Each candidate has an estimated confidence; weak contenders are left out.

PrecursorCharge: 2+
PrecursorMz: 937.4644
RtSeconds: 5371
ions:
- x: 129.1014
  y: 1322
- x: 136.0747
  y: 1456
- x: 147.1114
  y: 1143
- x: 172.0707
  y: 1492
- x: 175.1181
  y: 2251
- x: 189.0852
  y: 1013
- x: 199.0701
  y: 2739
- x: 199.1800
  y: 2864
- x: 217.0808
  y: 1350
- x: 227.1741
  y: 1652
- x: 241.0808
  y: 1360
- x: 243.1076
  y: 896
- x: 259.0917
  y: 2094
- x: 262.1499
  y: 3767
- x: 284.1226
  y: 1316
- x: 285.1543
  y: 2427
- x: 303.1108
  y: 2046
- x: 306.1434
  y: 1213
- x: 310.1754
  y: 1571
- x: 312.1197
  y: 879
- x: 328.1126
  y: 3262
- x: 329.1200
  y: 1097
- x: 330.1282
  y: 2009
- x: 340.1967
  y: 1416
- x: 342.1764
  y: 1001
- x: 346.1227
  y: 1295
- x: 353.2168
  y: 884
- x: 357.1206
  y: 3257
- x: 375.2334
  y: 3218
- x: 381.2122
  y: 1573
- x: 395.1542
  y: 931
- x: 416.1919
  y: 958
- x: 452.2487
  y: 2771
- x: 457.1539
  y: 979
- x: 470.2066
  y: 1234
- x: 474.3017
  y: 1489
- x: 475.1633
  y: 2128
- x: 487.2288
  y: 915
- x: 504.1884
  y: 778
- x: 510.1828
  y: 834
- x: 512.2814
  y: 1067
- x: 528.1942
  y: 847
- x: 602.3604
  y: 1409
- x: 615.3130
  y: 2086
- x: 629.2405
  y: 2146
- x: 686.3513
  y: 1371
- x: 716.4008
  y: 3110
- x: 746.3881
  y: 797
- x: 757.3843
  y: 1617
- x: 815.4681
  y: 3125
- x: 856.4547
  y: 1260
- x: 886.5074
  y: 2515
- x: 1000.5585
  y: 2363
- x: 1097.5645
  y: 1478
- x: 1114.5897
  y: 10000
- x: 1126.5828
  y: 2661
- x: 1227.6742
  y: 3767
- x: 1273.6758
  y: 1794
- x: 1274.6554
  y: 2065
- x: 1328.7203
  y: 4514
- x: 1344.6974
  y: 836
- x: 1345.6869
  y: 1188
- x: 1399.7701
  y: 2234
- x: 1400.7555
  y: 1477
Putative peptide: DTEEATINNAVNQVLSR
Confidence in the match: firm
Molecular formula: C76H128N24O31 | Error: -1.9 ppm | Matched intensity: 57% | Bond coverage: 14 of 16 | From protein: Protein-export membrane protein SecF (secF, A0A0K2GGR1) | Precursor neutral mass: 1872.914 Da | Order taken from the database: D1-T2
Peak assignments: y1 +R = 175.1181, y2 +S = 262.1499, y3 +L = 375.2334, y4 +V = 474.3017, y5 +Q = 602.3604, y6 +N = 716.4008, y7 +V = 815.4681, y8 +A = 886.5074, y10 +NN = 1114.5897, y11 +I = 1227.6742, y12 +T = 1328.7203, y13 +A = 1399.7701, b2 +DT = 217.0808, b3 +E = 346.1227, b4 +E = 475.1633, y10-NH3 = 1097.5645, b2-H2O = 199.0701, b3-H2O = 328.1126, b4-H2O = 457.1539, b5-H2O = 528.1942, b6-H2O = 629.2405, a2 = 189.0852, internal EE-H2O = 241.0808, internal NQ = 243.1076, internal EE = 259.0917, internal NAV = 285.1543, internal EEA-H2O = 312.1197, internal EEA = 330.1282, internal INN = 342.1764
Probable second peptide in the scan: ILGNMAFGGGVVAAYAAYK (2+, m/z 936.98): y1 = 147.1114, b2 = 227.1741, y2 = 310.1754, y3 = 381.2122, y4 = 452.2487, y5 = 615.3130, y6 = 686.3513, y7 = 757.3843, y8 = 856.4547, y12 = 1126.5828

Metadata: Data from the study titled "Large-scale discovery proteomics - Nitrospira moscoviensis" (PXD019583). The sample is from Nitrospira moscoviensis. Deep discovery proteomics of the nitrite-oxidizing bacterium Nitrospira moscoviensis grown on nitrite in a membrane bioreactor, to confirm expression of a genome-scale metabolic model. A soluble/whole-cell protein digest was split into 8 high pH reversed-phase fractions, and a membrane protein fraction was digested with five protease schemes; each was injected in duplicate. The sample: run type: fraction series; strain: M-1; genome: NZ_CP011801.1; material: cells; medium: NOB mineral salts medium with nitrite; setting: membrane bioreactor, steady state; extract: soluble protein fraction, high pH reversed-phase fractionated; fraction: high pH fraction 8. The digestion used trypsin. The instrument in this experiment was Q Exactive.